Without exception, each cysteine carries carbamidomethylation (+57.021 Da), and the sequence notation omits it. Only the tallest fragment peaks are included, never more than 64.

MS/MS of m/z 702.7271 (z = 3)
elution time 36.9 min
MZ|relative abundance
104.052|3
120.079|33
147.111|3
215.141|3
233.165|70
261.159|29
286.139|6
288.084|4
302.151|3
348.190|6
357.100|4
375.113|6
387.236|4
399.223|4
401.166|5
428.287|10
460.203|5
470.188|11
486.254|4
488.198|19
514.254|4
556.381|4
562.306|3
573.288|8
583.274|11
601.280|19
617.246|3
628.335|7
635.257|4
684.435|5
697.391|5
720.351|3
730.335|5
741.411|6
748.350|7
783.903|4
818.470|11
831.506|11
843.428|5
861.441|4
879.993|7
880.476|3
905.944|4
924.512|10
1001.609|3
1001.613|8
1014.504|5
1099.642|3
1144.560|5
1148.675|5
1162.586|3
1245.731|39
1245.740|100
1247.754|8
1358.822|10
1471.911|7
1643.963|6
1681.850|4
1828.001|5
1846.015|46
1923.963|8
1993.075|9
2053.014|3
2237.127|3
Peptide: LFSDGDLIPFGIFQKPLAK (confidence 0.99)
Modifications: none; Monoisotopic mass: 2105.1561 Da; Error: +1.6 ppm; Share of listed intensity explained: 66%; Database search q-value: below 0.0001; Observed mass: 2105.159 Da
Fragment ions: 147.111: y1, 428.287: y4, 556.381: y5, 684.435: y6, 831.506: y7, 1001.613: y9, 1148.675: y10, 1245.740: y11, 1358.822: y12, 1471.911: y13, 1643.963: y15, 879.993: y16++, 1846.015: y17, 1993.075: y18, 261.159: b2, 348.190: b3, 635.257: b6, 748.350: b7, 861.441: b8, 1162.586: b11, 1828.001: y17-H2O, 617.246: b6-H2O, 730.335: b7-H2O, 843.428: b8-H2O, 1144.560: b11-H2O, 233.165: a2, 720.351: a7, 286.139: GDL internal, 288.084: DGD internal, 302.151: PFG internal, 375.113: SDGD internal, 399.223: GDLI internal, 401.166: DGDL internal, 562.306: PFGIF internal, 120.079: Imm-F

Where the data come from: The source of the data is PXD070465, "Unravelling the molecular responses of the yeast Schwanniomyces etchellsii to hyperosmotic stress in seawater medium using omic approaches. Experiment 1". Sample details: organism: Schwanniomyces etchellsii; strain: CECT 11406; material: yeast cells. Protease for the digest: trypsin. Mass spectrometer: TripleTOF 6600+.